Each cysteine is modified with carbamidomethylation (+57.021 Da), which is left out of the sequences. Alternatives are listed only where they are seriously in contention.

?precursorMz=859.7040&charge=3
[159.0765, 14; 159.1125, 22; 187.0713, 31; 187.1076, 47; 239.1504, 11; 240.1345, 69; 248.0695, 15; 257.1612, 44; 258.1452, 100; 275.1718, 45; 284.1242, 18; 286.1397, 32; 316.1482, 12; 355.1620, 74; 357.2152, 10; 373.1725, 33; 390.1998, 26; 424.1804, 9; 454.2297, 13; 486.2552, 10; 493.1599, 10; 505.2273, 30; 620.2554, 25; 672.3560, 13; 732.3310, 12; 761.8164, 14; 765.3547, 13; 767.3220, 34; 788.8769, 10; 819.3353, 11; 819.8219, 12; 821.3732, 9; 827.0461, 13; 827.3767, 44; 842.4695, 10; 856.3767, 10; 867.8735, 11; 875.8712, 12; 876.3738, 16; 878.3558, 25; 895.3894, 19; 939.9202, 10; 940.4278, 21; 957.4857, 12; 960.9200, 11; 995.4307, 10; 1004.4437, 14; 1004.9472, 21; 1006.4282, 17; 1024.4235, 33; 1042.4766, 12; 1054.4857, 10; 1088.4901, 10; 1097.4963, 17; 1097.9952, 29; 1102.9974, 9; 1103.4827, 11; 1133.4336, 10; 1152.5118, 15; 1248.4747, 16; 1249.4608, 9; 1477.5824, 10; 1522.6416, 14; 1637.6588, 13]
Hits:
  ADVSVEKLDGES[+79.9663]DKEQFDDDQK (confidence 0.99)
Modifications: phosphorylation on S12
Chemical formula: C103H162N27O48P
Precursor mass error: +3.8 ppm
Matched intensity: 70%
Backbone bonds with an ion: 13 of 21
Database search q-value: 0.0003
Neutral mass: 2576.090 Da
Peaks accounted for:
[159.0765, 14 = a2+; 159.1125, 22 = internal VS-CO; 187.0713, 31 = b2+; 187.1076, 47 = internal VS; 239.1504, 11 = ?; 240.1345, 69 = ?; 248.0695, 15 = ?; 257.1612, 44 = y2-H2O+; 258.1452, 100 = a3+; 275.1718, 45 = y2+; 284.1242, 18 = ?; 286.1397, 32 = b3+; 316.1482, 12 = internal SVE; 355.1620, 74 = b4-H2O+; 357.2152, 10 = internal VEK; 373.1725, 33 = b4+; 390.1998, 26 = y3+; 424.1804, 9 = ?; 454.2297, 13 = b5-H2O+; 486.2552, 10 = internal EKLD; 493.1599, 10 = internal FDDD; 505.2273, 30 = y4+; 620.2554, 25 = y5+; 672.3560, 13 = ?; 732.3310, 12 = ?; 761.8164, 14 = y13-H3PO4++; 765.3547, 13 = ?; 767.3220, 34 = y6+; 788.8769, 10 = ?; 819.3353, 11 = y14-H3PO4++; 819.8219, 12 = ?; 821.3732, 9 = ?; 827.0461, 13 = precursor-H3PO4+++; 827.3767, 44 = ?; 842.4695, 10 = b8+; 856.3767, 10 = ?; 867.8735, 11 = ?; 875.8712, 12 = y15-H3PO4++; 876.3738, 16 = y15-H3PO4++ isotope; 878.3558, 25 = y7-NH3+; 895.3894, 19 = y7+; 939.9202, 10 = y16-H3PO4++; 940.4278, 21 = y16-H3PO4++ isotope; 957.4857, 12 = b9+; 960.9200, 11 = ?; 995.4307, 10 = ?; 1004.4437, 14 = y17-H3PO4++; 1004.9472, 21 = y17-H3PO4++ isotope; 1006.4282, 17 = ?; 1024.4235, 33 = y8+; 1042.4766, 12 = ?; 1054.4857, 10 = ?; 1088.4901, 10 = ?; 1097.4963, 17 = y19-H3PO4++; 1097.9952, 29 = y19-H3PO4++ isotope; 1102.9974, 9 = ?; 1103.4827, 11 = ?; 1133.4336, 10 = ?; 1152.5118, 15 = y9+; 1248.4747, 16 = ?; 1249.4608, 9 = ?; 1477.5824, 10 = ?; 1522.6416, 14 = y13-H3PO4+; 1637.6588, 13 = y14-H3PO4+]

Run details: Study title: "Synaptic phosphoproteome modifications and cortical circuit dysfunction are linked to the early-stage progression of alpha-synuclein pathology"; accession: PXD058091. Biological source: Mus musculus. Conditions of this sample: strain: C57; material: sensorimotor cortex homogenate; treatment: monomeric alpha-synuclein (control); time: 3 months post-injection; extract: phosphopeptide enrichment (PolyMAC). Digestion of the proteins employed trypsin. The peptide ions were fragmented by HCD; the mass spectrometer was Orbitrap Fusion Lumos.